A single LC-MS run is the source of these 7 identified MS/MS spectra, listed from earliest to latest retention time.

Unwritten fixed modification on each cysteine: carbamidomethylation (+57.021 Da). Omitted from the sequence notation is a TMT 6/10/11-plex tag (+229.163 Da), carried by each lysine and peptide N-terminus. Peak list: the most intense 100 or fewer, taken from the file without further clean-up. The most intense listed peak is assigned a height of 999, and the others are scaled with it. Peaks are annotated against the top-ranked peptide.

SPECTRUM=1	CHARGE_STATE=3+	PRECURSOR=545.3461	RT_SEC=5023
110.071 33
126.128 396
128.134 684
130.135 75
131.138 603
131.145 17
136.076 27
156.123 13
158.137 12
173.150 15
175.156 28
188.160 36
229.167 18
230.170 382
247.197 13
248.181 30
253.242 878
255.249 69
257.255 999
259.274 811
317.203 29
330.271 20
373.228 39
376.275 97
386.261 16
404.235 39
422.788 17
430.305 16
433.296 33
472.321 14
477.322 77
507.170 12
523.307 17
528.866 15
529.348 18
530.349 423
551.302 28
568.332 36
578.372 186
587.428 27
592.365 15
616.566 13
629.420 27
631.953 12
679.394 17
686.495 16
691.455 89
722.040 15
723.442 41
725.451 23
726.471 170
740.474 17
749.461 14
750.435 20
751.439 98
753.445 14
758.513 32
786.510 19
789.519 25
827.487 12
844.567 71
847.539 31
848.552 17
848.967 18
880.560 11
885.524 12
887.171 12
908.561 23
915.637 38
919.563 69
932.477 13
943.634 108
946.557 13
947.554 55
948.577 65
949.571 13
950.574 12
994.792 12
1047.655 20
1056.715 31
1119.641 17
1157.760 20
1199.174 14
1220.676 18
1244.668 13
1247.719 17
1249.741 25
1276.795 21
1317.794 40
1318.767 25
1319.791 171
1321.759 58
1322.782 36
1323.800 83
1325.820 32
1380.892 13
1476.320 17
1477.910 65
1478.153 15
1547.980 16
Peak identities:
y1+	376.275
y2+	433.296
y3+	530.349
y4+	629.420
y5+	726.471
b1+	317.203
b2+	404.235
b3+	551.302
b4+	908.561
b7-H2O++	592.365
a3+	523.307
a4+	880.560
intact tag	230.170
reporter	126.128
reporter	128.134
reporter	130.135
reporter	131.138
reporter	131.145
Top hit: SSFKPVPGK - 90%
Precursor mass error: -0.4 ppm
Intensity explained: 37%
Protein match: Poly [ADP-ribose] polymerase (MGAL_10B072802, A0A8B6CNC1)
Likely interfering peptide: KVTGVITTK [z=3] - y2+ 477.322, y3+ 578.372, b2+ 686.495, y4+ 691.455, b4+ 844.567, y6+ 847.539, b5+ 943.634, y8+ 1047.655, b6+ 1056.715, b7+ 1157.760

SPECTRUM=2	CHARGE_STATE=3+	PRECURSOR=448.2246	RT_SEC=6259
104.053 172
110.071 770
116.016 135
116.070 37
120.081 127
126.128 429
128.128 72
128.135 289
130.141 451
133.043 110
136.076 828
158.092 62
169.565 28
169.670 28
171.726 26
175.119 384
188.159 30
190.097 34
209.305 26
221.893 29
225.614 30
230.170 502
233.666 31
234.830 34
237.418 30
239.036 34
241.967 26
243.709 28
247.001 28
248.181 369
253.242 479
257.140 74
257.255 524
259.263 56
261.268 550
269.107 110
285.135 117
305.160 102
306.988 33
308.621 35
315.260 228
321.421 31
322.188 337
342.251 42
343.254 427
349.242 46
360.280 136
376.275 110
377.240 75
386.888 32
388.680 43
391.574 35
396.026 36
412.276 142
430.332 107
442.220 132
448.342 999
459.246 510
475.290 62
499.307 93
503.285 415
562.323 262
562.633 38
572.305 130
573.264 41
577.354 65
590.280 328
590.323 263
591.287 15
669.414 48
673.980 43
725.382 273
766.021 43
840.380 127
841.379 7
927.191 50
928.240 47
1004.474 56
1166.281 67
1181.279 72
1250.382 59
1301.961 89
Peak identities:
y1+	175.119
y2+	322.188
y3+	459.246
y6+	840.380
b1+	343.254
b2+	503.285
b3+	590.323
y1-NH3+	158.092
y2-NH3+	305.160
y4-NH3+	573.264
b3-H2O+	572.305
a1+	315.260
a2+	475.290
a3+	562.323
p-H2O+++	442.220
int(HF-CO)	257.140
int(MH)	269.107
int(HF)	285.135
immonium M	104.053
immonium H	110.071
immonium F	120.081
immonium C(cam)	133.043
immonium Y	136.076
intact tag	230.170
reporter	126.128
reporter	128.128
reporter	128.135
reporter	130.141
y6+ M+1	841.379
Top hit: LCSYMHFR - 99%
Precursor mass error: -0.4 ppm
Intensity explained: 56%
Protein match: Radial spoke head protein 9 homolog (MGAL_10B012726, A0A8B6GLW0)

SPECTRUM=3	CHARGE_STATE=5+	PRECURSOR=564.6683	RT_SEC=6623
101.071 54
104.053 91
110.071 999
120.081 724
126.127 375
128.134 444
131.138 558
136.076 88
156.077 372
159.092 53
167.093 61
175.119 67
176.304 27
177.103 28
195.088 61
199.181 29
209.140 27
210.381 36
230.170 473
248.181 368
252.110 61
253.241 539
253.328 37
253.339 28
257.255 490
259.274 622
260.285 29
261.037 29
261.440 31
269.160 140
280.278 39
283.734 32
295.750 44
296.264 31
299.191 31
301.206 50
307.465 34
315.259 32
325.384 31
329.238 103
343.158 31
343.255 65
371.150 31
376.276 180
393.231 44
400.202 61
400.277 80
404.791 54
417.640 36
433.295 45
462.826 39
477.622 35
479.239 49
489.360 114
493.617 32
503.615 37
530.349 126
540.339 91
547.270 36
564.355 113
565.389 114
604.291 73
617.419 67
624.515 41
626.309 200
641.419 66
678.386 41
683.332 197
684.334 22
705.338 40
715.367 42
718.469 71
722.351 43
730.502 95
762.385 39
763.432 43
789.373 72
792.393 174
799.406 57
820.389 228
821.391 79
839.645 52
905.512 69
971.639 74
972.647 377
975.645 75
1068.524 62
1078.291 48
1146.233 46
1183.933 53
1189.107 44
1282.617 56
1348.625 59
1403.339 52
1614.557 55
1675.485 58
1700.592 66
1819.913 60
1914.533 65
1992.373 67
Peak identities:
y1+	156.077
y2+	269.160
y3+	400.202
y4+	547.270
y5+	604.291
y6+	705.338
b4+	626.309
b5+	683.332
b6+	820.389
a6+	792.393
int(HPPF)	479.239
int(PPFHVH)	715.367
immonium M	104.053
immonium H	110.071
immonium F	120.081
intact tag	230.170
reporter	126.127
reporter	128.134
reporter	131.138
b5+ M+1	684.334
b6+ M+1	821.391
Top hit: HGSDGHPPFHVHNMSTFTGFMLH - 90%
Precursor mass error: -0.3 ppm
Intensity explained: 45%
Protein match: C1q domain-containing protein (MGAL_10B068460, A0A8B6BRR3)

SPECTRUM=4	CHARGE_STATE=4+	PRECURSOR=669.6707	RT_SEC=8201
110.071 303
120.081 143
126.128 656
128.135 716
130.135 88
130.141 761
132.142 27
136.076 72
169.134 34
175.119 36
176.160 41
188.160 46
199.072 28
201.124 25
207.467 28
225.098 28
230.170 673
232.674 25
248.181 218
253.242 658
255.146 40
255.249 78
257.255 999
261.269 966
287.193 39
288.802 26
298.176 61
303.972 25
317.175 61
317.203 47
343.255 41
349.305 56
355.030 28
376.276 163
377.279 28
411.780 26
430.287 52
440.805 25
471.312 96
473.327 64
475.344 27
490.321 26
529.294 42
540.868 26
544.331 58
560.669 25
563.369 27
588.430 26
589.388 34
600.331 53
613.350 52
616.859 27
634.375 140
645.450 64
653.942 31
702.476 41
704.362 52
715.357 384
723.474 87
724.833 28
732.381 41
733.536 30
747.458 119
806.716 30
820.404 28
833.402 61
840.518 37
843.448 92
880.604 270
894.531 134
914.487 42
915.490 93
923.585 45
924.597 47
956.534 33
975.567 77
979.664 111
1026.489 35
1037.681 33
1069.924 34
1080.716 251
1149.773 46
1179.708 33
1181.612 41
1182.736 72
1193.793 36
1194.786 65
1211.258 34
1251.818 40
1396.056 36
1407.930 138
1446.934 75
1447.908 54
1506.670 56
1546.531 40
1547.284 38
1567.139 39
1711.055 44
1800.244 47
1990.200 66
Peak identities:
y1+	376.276
y2+	733.536
y3+	880.604
y3++	440.805
y4+	979.664
y5+	1080.716
y5++	540.868
y6+	1193.793
y7++	653.942
y8+	1407.930
b1+	287.193
b3+	529.294
b4+	600.331
b5+	715.357
immonium F	120.081
intact tag	230.170
reporter	126.128
reporter	128.135
reporter	130.135
reporter	130.141
y1+ M+1	377.279
Top hit: GNQADKPVTLITVFKK - 99%
Precursor mass error: -0.7 ppm
Intensity explained: 41%
Protein match: long-chain-fatty-acid--CoA ligase (MGAL_10B048638, A0A8B6BSQ7)

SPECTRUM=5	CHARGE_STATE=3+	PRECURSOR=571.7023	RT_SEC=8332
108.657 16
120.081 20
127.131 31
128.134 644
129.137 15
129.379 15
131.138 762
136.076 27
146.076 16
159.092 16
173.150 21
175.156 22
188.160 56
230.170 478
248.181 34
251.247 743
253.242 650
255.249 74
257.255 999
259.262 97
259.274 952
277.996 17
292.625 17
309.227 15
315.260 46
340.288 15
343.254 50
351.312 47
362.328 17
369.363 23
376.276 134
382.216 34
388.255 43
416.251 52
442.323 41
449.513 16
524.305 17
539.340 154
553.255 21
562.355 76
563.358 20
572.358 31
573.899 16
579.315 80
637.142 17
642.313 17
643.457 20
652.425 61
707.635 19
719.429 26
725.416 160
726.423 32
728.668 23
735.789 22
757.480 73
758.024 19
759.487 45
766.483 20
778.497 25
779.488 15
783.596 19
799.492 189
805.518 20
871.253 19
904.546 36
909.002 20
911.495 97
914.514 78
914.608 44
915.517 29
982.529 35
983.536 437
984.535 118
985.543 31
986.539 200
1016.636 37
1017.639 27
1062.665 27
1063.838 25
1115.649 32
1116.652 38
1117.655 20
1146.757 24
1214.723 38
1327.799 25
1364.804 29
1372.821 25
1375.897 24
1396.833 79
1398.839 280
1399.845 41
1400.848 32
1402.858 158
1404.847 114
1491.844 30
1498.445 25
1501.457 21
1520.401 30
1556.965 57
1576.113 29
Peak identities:
y1+	376.276
y2+	539.340
y3+	652.425
y4+	799.492
y5+	914.514
b1+	343.254
b2+	442.323
b4+	914.608
a1+	315.260
immonium F	120.081
immonium Y	136.076
intact tag	230.170
reporter	127.131
reporter	128.134
reporter	129.137
reporter	131.138
y5+ M+1	915.517
Top hit: LVKDFIYK - 90%
Precursor mass error: +0.3 ppm
Intensity explained: 28%
Protein match: Collagen, type VI, alpha (MGAL_10B022863, A0A8B6H779)

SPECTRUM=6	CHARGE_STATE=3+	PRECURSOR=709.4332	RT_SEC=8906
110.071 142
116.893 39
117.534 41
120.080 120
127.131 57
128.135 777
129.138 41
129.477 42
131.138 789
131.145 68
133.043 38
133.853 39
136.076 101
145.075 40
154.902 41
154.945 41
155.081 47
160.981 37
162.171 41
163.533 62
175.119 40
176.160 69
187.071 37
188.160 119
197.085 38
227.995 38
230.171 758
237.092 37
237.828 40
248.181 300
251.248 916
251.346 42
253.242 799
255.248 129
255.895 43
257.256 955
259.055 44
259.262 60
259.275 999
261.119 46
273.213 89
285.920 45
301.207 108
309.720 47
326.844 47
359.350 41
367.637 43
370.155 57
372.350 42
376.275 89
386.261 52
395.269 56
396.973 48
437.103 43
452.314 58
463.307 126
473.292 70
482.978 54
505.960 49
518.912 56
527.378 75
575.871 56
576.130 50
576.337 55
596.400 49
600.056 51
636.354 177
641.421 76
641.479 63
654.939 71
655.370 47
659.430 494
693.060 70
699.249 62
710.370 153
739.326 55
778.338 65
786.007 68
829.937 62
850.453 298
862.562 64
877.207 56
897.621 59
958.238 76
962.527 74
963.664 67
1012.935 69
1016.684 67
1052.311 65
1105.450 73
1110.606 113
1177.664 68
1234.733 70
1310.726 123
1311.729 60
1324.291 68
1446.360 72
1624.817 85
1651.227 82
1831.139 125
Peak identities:
y1+	376.275
y2+	463.307
y4+	659.430
y5+	1016.684
b1+	301.207
b3+	473.292
b4+	636.354
b6+	850.453
b8+	1110.606
y4-H2O+	641.421
a1+	273.213
immonium F	120.080
immonium Y	136.076
intact tag	230.171
reporter	127.131
reporter	128.135
reporter	129.138
reporter	131.138
reporter	131.145
Top hit: AATYVDLFKPVSK - 99%
Precursor mass error: +1.0 ppm
Intensity explained: 34%
Protein match: Dynein heavy chain 2, cytosolic (MGAL_10B083527, A0A8B6GVD5)

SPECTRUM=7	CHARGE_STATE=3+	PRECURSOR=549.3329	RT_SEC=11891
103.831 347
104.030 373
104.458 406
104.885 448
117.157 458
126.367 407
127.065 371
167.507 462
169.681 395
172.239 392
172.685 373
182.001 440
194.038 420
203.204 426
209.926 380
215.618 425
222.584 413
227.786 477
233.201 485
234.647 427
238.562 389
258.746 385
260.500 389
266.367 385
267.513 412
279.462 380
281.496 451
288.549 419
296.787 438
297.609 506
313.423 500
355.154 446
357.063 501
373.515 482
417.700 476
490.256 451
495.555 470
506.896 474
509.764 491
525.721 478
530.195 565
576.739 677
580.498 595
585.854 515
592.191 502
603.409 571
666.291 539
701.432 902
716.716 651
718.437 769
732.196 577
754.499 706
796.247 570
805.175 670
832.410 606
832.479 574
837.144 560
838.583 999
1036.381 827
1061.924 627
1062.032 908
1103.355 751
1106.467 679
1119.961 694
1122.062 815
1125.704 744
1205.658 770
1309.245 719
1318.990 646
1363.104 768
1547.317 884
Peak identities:
y6+	701.432
b3+	603.409
b4+	718.437
b5+	832.479
Top hit: LLFDNILLTQAR - 90%
Precursor mass error: +0.2 ppm
Intensity explained: 7%
Protein match: Uncharacterized protein (MGAL_10B081893, A0A8B6C383)

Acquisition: The material is from Mytilus galloprovincialis. Gill proteins extracted in urea/thiourea/CHAPS, pooled (4 gills), acetone-precipitated, reduced, alkylated, trypsin-digested, TMT6plex-labelled, high-pH reversed-phase fractionated (8 fractions); nanoLC-MS/MS on an LTQ Orbitrap Elite. The peptides result from digestion with trypsin. Spectra were acquired on LTQ Orbitrap Elite.